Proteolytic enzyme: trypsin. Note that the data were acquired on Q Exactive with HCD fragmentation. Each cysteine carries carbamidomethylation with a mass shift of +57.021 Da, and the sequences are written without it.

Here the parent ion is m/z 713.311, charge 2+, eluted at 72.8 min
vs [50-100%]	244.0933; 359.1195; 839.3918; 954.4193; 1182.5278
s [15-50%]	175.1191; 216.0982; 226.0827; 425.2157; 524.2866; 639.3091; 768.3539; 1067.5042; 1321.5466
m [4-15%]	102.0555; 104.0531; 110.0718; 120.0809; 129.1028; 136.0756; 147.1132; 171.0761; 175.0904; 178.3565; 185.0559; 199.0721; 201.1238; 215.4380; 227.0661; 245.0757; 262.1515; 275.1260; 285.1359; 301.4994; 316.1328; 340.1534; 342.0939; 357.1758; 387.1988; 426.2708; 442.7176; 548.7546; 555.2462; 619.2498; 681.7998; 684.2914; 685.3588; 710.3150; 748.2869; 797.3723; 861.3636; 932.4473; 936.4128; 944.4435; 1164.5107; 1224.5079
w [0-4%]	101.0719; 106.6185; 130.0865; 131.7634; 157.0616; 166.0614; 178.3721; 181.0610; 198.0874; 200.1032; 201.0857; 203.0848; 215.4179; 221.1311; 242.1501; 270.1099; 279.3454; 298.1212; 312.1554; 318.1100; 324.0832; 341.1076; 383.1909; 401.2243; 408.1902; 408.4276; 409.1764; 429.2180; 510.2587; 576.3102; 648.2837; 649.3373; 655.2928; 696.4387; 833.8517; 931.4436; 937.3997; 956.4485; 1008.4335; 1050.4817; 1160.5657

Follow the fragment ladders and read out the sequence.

The precursor's neutral mass is 1424.607 Da, given m/z 713.311 and charge 2+.

y series, C-terminal residue first, counted from water plus a proton (19.018):
y1 175.1191: +156.1013 = R
y2 262.1515: +87.0324 = S
y3 425.2157: +163.0642 = Y
y4 524.2866: +99.0709 = V
y5 639.3091: +115.0225 = D
y6 768.3539: +129.0448 = E
y7 839.3918: +71.0379 = A
y8 954.4193: +115.0275 = perhaps D
y9 1067.5042: +113.0849 = L/I
y10 1182.5278: +115.0236 = D
Gap between the last y ion and the whole peptide (MH+): 243.09 = perhaps D + Q, or E + N, or G + W (order unknown)

b series read N-terminus first; origin at a proton (1.007):
b2 244.0933: +243.0860 = perhaps D + Q, or E + N, or G + W (order unknown)
b3 359.1195: +115.0262 = D

That gives {243.0860}DL{115.0275}AEDVYSR; these steps do not settle the rest. Any L could be I.

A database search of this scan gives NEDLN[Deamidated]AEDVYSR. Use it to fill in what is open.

NE accounts for the 243.0860 gap (calc. 243.086).
N[Deamidated] accounts for the 115.0275 gap (calc. 115.027).
Peptide mass: 1424.606 Da (calculated).

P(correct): 99%
Peak annotations: 102.0555: immonium E | 136.0756: immonium Y | 175.1191: y1+ | 201.0857: AE internal | 216.0982: a2+ | 226.0827: b2-H2O+ | 227.0661: b2-NH3+ | 244.0933: b2+ | 245.0757: ED internal | 262.1515: y2+ | 341.1076: b3-H2O+ | 342.0939: b3-NH3+ | 359.1195: b3+ | 408.1902: y3-NH3+ | 425.2157: y3+ | 524.2866: y4+ | 639.3091: y5+ | 768.3539: y6+ | 839.3918: y7+ | 936.4128: y8-H2O+ | 937.3997: y8-NH3+ | 954.4193: y8+ | 1050.4817: y9-NH3+ | 1067.5042: y9+ | 1164.5107: y10-H2O+ | 1182.5278: y10+